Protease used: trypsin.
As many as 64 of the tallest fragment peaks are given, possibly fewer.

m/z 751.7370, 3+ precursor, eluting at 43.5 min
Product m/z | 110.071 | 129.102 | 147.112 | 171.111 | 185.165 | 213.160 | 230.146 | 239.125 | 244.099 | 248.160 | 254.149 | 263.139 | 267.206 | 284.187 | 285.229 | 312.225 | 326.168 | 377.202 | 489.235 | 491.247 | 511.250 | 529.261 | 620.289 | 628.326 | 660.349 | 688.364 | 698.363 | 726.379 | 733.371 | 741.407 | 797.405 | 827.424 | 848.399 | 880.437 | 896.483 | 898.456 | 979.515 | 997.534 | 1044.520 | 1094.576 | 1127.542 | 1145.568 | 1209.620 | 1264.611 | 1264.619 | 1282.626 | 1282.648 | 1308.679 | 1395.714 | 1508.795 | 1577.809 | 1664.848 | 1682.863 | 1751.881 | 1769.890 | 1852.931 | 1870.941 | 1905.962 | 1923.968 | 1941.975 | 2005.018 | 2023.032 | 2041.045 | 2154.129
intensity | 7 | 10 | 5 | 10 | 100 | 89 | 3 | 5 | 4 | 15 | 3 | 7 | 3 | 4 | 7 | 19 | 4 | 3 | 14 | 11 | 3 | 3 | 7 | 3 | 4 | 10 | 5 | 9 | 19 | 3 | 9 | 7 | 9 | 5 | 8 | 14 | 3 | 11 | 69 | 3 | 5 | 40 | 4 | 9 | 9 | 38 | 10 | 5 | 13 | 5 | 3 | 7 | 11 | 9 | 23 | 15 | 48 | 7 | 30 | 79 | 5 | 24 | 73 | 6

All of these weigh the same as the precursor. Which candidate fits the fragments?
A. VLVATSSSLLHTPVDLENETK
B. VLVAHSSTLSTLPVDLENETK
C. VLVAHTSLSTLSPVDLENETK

A - VLVATSSSLLHTPVDLENETK. Matched fragment ions of the b and y series: 21 for A, 14 for B and 14 for C.

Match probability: 99%
Fragment ions: 147.112 -> y1, 248.160 -> y2, 377.202 -> y3, 491.247 -> y4, 620.289 -> y5, 733.371 -> y6, 848.399 -> y7, 1044.520 -> y9, 1145.568 -> y10, 1282.626 -> y11, 1395.714 -> y12, 698.363 -> y12++, 1508.795 -> y13, 1682.863 -> y15, 1769.890 -> y16, 1870.941 -> y17, 1941.975 -> y18, 2041.045 -> y19, 2154.129 -> y20, 213.160 -> b2, 312.225 -> b3, 129.102 -> y1-H2O, 1264.619 -> y11-H2O, 1577.809 -> y14-H2O, 1664.848 -> y15-H2O, 1751.881 -> y16-H2O, 1852.931 -> y17-H2O, 1923.968 -> y18-H2O, 2023.032 -> y19-H2O, 185.165 -> a2, 171.111 -> int VA, 110.071 -> H immonium